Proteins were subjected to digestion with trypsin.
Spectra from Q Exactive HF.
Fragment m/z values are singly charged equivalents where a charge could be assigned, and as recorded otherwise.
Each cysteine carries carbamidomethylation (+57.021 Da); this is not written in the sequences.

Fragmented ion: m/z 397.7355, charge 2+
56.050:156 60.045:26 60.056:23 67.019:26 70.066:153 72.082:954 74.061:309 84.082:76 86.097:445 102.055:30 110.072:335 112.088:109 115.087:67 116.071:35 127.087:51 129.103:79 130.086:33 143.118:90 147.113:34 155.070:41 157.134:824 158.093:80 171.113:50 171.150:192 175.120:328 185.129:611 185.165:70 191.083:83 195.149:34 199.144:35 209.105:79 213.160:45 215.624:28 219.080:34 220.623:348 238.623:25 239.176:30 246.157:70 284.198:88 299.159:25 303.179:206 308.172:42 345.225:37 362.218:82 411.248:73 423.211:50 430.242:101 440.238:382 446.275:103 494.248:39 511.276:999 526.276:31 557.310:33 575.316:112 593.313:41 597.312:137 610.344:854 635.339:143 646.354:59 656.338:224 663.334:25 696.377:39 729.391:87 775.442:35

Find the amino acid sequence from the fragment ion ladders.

Neutral mass 793.456 Da (precursor m/z 397.7355, 2+).

The y-ion series, read from the C-terminus, with a start of 19.018 (water plus a proton):
y1 175.120: +156.102 = R
y2 246.157: +71.037 = A
y3 303.179: +57.022 = G
y4 440.238: +137.059 = H
y5 511.276: +71.038 = A
y6 610.344: +99.068 = V
Gap between the last y ion and the whole peptide (MH+): 184.12 = tentatively A + L/I, order unknown

The b series goes from the N-terminus, and its starting value is a proton (1.007):
b2 185.129: +184.122 = tentatively A + L/I, order unknown
b3 284.198: +99.069 = V

These steps get as far as [184.122 Da]VAHGAR, leaving the gaps open.

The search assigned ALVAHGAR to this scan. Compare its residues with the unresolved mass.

184.122: AL, 184.121 by calculation
Total: 793.456 Da calculated, 793.456 Da from the precursor.

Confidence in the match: 0.99
Interpreted peaks: {"511.276": "y5", "72.082": "Imm-V", "610.344": "y6", "157.134": "a2", "185.129": "b2", "86.097": "Imm-L/I", "440.238": "y4", "220.623": "y4(2+)", "110.072": "Imm-H", "175.120": "y1", "303.179": "y3", "112.088": "Imm-R-NH3", "143.118": "internal VA-CO", "284.198": "b3", "362.218": "y7(2+)", "158.093": "y1-NH3", "209.105": "internal AH", "246.157": "y2", "185.165": "internal LV-CO", "171.113": "internal VA", "423.211": "y4-NH3", "213.160": "internal LV", "308.172": "internal VAH", "593.313": "y6-NH3", "494.248": "y5-NH3"}